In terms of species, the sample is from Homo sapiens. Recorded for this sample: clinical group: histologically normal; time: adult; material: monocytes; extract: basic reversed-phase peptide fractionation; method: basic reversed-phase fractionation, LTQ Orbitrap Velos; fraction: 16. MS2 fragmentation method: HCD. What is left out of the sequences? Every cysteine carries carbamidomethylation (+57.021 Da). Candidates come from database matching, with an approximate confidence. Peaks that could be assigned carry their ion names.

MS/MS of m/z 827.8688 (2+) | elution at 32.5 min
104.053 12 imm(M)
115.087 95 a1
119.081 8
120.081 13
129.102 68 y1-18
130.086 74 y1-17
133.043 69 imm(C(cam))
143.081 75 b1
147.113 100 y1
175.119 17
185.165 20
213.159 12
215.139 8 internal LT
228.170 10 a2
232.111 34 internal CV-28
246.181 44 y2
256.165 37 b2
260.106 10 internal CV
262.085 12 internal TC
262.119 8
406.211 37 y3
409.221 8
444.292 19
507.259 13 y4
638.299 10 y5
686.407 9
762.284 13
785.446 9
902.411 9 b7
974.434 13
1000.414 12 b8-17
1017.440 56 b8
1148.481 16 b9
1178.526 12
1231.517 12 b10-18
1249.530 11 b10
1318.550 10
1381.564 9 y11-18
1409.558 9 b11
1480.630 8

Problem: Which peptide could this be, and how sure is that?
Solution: (carb)-VLTNCRDDMTCVK
Confidence: confident, 99%
Runners-up: nothing close